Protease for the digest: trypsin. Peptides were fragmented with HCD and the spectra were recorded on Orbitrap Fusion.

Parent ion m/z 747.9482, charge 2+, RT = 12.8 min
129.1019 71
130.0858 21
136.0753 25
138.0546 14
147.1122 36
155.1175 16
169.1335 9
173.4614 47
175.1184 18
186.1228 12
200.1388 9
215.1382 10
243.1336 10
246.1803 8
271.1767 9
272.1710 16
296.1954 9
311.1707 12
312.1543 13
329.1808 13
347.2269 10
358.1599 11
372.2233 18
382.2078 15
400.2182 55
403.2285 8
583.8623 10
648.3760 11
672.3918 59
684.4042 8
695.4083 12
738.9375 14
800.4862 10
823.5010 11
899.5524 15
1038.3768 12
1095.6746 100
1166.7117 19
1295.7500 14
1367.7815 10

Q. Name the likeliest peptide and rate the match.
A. {"KAEAPVVKPVETVK": "confident, 99%"}

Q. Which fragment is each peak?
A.
129.1019	y1-H2O
130.0858	y1-NH3
147.1122	y1
200.1388	b2
246.1803	y2
296.1954	internal PVV
311.1707	b3-H2O
312.1543	b3-NH3
329.1808	b3
347.2269	y3
372.2233	a4
382.2078	b4-H2O
400.2182	b4
583.8623	y11++
648.3760	y12++
672.3918	y6
695.4083	b7
738.9375	precursor-H2O++
800.4862	y7
823.5010	b8
899.5524	y8
1095.6746	y10
1166.7117	y11
1295.7500	y12